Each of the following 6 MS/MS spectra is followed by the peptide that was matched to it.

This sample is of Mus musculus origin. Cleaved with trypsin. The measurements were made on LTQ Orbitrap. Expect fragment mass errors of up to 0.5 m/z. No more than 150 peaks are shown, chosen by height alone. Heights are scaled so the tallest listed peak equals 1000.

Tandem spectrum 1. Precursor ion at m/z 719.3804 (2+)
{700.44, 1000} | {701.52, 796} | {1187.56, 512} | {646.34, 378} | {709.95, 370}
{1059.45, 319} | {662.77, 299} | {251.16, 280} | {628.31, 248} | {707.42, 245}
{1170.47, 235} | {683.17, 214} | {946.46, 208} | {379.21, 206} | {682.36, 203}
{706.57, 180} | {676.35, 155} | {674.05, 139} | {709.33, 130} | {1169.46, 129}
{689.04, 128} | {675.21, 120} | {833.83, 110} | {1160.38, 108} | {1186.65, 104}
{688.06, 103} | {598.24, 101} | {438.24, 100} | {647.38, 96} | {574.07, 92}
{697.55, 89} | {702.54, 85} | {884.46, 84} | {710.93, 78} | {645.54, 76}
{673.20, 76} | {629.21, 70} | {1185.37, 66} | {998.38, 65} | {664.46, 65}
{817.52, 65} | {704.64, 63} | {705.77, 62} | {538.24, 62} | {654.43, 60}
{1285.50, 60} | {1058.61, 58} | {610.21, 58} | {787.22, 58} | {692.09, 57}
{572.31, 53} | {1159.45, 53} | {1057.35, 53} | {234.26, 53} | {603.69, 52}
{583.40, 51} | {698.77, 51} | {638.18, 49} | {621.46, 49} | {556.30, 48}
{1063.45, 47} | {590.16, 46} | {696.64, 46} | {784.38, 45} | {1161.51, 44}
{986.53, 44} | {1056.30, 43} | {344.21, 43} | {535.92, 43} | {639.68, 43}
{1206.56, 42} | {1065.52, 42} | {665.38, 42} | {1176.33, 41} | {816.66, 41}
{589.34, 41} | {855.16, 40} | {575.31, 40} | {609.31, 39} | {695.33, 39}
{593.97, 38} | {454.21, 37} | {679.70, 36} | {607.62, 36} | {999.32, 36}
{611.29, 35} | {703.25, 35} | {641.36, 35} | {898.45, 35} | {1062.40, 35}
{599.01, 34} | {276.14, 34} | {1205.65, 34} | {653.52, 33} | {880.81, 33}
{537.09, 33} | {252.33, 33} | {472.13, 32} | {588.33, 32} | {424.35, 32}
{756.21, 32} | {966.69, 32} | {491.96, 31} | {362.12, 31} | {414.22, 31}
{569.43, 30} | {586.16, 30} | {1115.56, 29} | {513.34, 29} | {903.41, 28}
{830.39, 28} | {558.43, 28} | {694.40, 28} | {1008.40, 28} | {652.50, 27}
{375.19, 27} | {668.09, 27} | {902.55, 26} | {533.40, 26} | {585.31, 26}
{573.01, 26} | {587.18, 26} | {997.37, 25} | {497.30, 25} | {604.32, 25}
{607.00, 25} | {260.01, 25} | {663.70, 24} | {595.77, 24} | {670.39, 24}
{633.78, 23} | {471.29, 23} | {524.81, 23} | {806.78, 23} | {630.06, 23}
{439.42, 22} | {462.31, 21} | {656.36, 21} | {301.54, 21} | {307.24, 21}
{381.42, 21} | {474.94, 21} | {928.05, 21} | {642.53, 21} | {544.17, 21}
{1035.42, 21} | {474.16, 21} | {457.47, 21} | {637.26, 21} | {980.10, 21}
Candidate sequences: {"IHQIEYAMEAVK(+6.02)": "very high, 99%"}
PTMs: a heavy SILAC label on K12 | Bond coverage: 10 of 11 | Source protein: Proteasome subunit alpha type-1 (Psma1, Q9R1P4) | Location: 19-30 | Neutral mass: 1436.746 Da
Ion assignments: 1187.56 is y10, 709.95 is precursor-H2O++, 1059.45 is y9, 662.77 is y11++, 251.16 is b2, 946.46 is y8, 379.21 is b3, 1186.65 is b10, 817.52 is y7, 583.40 is y5, 784.38 is b6, 986.53 is b8, 362.12 is b3-NH3, 1115.56 is b9, 604.32 is b5-NH3

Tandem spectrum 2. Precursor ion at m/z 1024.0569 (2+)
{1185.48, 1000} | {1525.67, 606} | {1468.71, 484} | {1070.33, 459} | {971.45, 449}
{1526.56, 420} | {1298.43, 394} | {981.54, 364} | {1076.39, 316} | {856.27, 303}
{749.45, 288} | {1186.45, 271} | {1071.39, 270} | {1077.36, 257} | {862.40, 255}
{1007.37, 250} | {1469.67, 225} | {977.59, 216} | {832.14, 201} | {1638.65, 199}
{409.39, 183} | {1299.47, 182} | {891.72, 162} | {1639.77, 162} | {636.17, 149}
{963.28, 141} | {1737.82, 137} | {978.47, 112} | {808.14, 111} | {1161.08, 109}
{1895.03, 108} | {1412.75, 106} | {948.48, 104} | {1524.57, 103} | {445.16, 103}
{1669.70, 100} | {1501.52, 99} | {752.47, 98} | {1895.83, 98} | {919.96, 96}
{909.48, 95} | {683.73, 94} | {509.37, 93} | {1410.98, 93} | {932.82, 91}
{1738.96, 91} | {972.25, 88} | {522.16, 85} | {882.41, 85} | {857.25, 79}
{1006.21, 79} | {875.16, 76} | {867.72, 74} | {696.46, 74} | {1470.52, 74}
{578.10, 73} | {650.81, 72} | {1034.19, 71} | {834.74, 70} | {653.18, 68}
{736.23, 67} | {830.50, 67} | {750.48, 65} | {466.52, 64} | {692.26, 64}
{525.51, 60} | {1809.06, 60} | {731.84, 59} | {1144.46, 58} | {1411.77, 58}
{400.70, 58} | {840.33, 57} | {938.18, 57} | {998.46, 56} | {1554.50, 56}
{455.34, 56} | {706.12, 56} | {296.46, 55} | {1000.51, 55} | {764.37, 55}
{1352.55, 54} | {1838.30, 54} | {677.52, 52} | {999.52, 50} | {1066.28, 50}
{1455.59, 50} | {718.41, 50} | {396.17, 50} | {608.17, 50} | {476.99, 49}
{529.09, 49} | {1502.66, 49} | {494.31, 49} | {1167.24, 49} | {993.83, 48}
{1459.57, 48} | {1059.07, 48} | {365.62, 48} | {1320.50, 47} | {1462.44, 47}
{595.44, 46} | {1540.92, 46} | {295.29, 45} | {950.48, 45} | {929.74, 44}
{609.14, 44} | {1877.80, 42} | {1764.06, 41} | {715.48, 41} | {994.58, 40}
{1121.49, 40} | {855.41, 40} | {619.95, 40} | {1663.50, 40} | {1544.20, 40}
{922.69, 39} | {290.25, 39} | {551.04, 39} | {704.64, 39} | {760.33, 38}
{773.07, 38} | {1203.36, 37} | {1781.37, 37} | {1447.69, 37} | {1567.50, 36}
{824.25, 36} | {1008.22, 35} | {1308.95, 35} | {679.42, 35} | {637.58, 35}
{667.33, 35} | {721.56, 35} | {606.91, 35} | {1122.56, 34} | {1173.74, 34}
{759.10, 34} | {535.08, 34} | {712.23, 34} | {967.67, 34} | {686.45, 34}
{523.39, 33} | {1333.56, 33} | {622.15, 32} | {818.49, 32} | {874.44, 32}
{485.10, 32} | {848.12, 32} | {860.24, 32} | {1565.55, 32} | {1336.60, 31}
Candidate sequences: {"LPVVIGGLLDVDC(+57.02)SEDVIK(+6.02)": "very high, 99%"}
PTMs: carbamidomethylation on C13 and a heavy SILAC label on K19 | Bond coverage: 12 of 18 | Neutral mass: 2046.099 Da
Ion assignments: 1185.48 is y10, 1525.67 is y14, 1468.71 is y13, 1070.33 is y9, 971.45 is y8, 1526.56 is y14 isotope, 1298.43 is y11, 1076.39 is b11, 856.27 is y7, 749.45 is b8, 1186.45 is y10 isotope, 1071.39 is y9 isotope, 1077.36 is b11 isotope, 862.40 is b9, 1469.67 is y13 isotope, 977.59 is b10, 1638.65 is y15, 409.39 is b4, 1299.47 is y11 isotope, 1639.77 is y15 isotope, 636.17 is b7, 1737.82 is y16, 978.47 is b10 isotope, 1895.03 is b18, 1738.96 is y16 isotope, 972.25 is y8 isotope, 522.16 is b5, 857.25 is y7 isotope, 696.46 is y6, 750.48 is b8 isotope, 494.31 is a5, 1333.56 is b13-H2O

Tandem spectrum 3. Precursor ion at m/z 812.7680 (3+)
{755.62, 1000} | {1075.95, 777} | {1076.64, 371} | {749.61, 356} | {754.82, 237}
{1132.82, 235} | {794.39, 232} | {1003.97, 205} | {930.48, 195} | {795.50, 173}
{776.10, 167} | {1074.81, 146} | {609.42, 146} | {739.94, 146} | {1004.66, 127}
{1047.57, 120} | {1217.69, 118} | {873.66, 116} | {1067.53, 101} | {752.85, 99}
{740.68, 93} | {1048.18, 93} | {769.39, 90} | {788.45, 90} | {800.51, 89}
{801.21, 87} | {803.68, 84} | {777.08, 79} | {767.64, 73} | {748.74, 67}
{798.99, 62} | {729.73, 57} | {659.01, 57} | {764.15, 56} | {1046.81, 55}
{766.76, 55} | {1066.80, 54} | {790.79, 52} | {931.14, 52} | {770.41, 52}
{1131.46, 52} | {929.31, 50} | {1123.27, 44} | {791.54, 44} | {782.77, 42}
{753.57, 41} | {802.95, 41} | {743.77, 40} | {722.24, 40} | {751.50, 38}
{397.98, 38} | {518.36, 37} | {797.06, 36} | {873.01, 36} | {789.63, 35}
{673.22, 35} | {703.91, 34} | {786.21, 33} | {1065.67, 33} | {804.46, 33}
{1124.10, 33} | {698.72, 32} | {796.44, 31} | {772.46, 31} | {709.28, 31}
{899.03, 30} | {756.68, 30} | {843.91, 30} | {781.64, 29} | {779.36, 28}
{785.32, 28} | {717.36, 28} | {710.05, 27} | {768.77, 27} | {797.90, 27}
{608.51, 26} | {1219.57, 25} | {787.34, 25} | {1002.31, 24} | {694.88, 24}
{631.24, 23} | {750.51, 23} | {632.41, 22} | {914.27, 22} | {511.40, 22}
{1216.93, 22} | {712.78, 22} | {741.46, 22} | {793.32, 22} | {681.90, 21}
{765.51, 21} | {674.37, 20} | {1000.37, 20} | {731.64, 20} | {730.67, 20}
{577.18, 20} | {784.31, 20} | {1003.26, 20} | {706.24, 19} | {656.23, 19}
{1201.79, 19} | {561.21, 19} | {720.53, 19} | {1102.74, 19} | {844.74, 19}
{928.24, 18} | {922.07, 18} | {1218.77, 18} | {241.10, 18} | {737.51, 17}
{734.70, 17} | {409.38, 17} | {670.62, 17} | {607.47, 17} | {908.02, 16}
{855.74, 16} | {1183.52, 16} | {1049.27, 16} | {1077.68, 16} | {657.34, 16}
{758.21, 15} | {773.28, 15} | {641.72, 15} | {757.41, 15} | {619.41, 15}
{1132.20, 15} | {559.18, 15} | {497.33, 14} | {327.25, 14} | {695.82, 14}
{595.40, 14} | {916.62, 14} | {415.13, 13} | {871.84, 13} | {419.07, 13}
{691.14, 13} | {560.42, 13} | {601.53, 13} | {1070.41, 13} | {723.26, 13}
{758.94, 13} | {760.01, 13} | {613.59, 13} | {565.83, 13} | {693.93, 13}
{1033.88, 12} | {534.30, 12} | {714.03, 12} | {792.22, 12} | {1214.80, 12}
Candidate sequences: {"TAIGSFNGALSTVPVHEMGTTVIK(+6.02)": "very high, 99%"}
PTMs: a heavy SILAC label on K24 | Bond coverage: 8 of 23 | Neutral mass: 2435.282 Da
Ion assignments: 755.62 is y7 or y22+++, 1075.95 is y21++, 749.61 is y22-H2O+++, 1132.82 is y22++, 1003.97 is y19++, 930.48 is y18++, 609.42 is y11++, 1047.57 is y20++, 1217.69 is y11, 873.66 is y17++, 1067.53 is y21-NH3++ or y21-H2O++, 752.85 is y14++, 800.51 is y15-H2O++, 1219.57 is b13, 1218.77 is y11 isotope

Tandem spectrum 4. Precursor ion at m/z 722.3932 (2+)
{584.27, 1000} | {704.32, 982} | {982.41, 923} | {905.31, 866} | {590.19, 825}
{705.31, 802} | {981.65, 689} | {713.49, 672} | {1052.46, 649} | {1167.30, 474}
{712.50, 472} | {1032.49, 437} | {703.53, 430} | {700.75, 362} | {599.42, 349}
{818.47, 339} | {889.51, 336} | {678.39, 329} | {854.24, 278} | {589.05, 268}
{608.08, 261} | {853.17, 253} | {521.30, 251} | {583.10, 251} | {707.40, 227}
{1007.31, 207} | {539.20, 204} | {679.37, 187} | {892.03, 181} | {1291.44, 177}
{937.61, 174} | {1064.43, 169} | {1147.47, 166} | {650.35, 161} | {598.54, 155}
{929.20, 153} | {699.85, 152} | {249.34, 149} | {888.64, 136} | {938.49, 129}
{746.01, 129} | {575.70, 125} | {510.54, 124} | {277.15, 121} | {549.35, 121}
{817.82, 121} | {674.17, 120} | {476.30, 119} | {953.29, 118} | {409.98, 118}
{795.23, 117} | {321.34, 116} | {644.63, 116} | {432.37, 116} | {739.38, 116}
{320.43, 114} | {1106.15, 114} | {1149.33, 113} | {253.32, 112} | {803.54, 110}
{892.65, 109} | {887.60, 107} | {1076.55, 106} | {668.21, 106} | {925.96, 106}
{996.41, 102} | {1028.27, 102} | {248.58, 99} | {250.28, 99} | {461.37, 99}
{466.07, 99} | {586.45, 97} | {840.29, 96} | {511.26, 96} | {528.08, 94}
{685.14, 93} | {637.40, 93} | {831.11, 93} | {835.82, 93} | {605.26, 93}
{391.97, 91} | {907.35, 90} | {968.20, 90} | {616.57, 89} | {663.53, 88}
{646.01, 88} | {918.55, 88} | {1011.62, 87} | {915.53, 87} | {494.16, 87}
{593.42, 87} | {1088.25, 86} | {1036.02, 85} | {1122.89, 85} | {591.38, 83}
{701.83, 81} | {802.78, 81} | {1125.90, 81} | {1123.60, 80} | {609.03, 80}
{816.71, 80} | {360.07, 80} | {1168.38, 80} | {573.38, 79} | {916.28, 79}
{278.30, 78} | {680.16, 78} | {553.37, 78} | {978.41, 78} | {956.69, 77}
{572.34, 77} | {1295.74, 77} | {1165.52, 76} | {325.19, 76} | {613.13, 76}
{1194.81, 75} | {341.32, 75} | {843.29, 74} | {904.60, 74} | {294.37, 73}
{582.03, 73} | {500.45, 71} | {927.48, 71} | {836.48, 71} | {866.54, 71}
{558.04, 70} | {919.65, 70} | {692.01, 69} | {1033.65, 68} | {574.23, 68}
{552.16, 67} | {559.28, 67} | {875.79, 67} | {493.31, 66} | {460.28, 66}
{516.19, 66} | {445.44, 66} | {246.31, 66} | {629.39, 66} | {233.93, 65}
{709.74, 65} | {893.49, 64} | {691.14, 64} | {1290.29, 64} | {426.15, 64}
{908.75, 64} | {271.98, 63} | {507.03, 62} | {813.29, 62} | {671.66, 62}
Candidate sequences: {"IDYFSLDPLNIK(+6.02)": "very high, 99%"}
PTMs: a heavy SILAC label on K12 | Bond coverage: 8 of 11 | Source protein: EH domain-binding protein 1-like protein 1 (Ehbp1l1, Q99MS7) | Location: 1258-1269 | Neutral mass: 1442.772 Da
Ion assignments: 905.31 is y8, 590.19 is y5, 705.31 is y6, 713.49 is precursor-H2O++, 1052.46 is y9, 818.47 is y7, 854.24 is b7, 539.20 is b4, 1291.44 is b11, 1064.43 is b9, 739.38 is b6, 391.97 is b3, 591.38 is y5 isotope, 572.34 is y5-H2O, 493.31 is y4

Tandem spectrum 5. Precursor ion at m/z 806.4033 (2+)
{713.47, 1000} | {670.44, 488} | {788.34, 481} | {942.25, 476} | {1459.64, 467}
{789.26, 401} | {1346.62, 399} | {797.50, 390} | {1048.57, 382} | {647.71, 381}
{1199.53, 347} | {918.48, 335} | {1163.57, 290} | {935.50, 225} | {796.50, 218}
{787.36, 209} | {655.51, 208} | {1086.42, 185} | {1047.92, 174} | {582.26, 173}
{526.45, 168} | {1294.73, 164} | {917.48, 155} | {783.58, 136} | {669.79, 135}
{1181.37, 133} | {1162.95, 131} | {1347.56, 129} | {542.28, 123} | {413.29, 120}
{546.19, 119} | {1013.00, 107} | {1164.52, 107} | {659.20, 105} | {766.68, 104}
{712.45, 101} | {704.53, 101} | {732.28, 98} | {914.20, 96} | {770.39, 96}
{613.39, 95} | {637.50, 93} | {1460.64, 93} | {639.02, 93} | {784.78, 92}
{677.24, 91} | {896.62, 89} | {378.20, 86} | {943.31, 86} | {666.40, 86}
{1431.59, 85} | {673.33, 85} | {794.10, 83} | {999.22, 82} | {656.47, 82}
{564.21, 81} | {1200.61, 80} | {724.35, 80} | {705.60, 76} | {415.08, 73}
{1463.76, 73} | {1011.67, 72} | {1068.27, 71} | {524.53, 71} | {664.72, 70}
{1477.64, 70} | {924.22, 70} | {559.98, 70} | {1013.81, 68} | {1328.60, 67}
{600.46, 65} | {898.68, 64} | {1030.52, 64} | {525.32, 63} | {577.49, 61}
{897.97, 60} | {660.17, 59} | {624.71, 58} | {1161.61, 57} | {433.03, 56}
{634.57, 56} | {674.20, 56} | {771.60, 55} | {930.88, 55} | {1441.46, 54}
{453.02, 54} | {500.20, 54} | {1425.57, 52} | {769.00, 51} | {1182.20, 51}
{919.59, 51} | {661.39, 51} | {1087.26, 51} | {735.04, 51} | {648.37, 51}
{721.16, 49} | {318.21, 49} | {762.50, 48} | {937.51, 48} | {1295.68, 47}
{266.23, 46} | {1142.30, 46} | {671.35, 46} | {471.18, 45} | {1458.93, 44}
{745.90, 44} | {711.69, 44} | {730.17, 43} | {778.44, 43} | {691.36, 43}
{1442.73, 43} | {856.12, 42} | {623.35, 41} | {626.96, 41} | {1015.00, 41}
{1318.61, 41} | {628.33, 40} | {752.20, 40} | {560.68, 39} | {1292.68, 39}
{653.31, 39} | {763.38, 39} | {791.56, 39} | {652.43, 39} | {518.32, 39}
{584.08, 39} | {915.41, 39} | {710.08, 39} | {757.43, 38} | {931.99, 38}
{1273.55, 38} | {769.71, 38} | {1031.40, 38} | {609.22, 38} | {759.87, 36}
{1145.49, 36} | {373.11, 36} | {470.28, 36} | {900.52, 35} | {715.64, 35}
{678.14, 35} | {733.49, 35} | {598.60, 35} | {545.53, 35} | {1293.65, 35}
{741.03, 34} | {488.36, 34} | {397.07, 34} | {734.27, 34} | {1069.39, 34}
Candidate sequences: {"GEMMDLQHGSLFLK(+6.02)": "very high, 99%"}
PTMs: a heavy SILAC label on K14 | Bond coverage: 11 of 13 | Source protein: L-lactate dehydrogenase A chain (Ldha, P06151) | Location: 60-73 | Neutral mass: 1610.792 Da
Ion assignments: 713.47 is y12++, 670.44 is y6, 942.25 is b8, 1459.64 is b13, 1346.62 is b12, 797.50 is precursor-H2O++, 1048.57 is y9, 647.71 is y11++, 1199.53 is b11, 918.48 is y8-NH3, 1163.57 is y10, 935.50 is y8, 787.36 is b7-H2O, 1086.42 is b10, 582.26 is y10++, 526.45 is y4, 1294.73 is y11, 917.48 is y8-H2O, 1347.56 is b12 isotope, 413.29 is y3, 546.19 is b5-H2O, 1164.52 is y10 isotope, 659.20 is b6-H2O, 704.53 is y12-H2O++, 613.39 is y5, 1460.64 is b13 isotope, 639.02 is y11-H2O++, 677.24 is b6, 943.31 is b8 isotope, 564.21 is b5, 1200.61 is b11 isotope, 1328.60 is b12-H2O, 660.17 is b6-H2O isotope, 919.59 is y8-NH3 isotope, 1087.26 is b10 isotope, 318.21 is b3, 1295.68 is y11 isotope, 266.23 is y2, 671.35 is y6 isotope, 1318.61 is a12, 652.43 is y6-H2O, 678.14 is b6 isotope

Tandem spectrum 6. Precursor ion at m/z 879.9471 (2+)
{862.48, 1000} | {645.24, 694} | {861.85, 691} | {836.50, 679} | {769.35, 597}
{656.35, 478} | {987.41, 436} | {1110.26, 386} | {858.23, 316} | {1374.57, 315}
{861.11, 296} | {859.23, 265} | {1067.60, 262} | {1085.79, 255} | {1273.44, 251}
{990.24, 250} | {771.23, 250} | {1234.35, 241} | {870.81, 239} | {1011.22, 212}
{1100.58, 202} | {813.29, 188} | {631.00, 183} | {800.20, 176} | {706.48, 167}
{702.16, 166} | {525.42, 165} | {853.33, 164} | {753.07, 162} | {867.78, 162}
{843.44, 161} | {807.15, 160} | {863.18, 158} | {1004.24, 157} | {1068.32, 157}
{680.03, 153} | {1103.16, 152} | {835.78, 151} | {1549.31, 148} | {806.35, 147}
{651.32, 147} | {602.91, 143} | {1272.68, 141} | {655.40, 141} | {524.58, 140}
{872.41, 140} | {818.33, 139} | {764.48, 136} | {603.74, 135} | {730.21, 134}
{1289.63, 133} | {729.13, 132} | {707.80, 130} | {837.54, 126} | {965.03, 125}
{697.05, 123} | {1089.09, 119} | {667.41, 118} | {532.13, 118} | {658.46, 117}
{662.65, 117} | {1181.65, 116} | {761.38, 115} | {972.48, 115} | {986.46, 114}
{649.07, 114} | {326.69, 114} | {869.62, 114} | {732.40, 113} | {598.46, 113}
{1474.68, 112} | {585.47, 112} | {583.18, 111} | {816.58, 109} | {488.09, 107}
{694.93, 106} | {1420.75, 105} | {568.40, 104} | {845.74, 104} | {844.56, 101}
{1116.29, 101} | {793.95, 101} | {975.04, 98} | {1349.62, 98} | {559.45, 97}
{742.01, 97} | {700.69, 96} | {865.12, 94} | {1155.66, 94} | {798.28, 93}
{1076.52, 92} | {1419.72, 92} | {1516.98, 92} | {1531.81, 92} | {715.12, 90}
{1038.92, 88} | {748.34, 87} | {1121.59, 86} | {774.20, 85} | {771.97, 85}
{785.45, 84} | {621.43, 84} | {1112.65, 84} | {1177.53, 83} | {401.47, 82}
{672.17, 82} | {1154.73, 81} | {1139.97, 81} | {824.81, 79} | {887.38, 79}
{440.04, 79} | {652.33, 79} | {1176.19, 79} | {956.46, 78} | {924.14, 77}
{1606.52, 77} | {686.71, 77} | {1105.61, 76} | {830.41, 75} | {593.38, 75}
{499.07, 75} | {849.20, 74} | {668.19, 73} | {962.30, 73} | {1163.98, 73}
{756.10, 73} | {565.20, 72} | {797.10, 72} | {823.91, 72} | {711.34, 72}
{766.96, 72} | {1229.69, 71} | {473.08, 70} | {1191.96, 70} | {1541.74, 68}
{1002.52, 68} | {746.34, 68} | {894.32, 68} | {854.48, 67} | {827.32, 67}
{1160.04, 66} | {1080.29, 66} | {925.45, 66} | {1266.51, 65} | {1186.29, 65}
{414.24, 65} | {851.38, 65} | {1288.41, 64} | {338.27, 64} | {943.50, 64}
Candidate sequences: {"VGEVTYVELLMDAEGK(+6.02)": "very high, 99%"}
PTMs: a heavy SILAC label on K16 | Bond coverage: 10 of 15 | Source protein: Heterogeneous nuclear ribonucleoprotein M (Hnrnpm, Q9D0E1) | Location: 94-109 | Neutral mass: 1757.880 Da
Ion assignments: 769.35 is y7, 656.35 is y6, 1110.26 is y10, 1374.57 is y12, 1273.44 is y11, 990.24 is b9, 1234.35 is b11, 870.81 is precursor-H2O++, 1011.22 is y9, 631.00 is b6-H2O, 730.21 is b7-H2O, 649.07 is b6, 1349.62 is b12, 748.34 is b7, 1606.52 is b15, 830.41 is y15++, 849.20 is a8, 962.30 is a9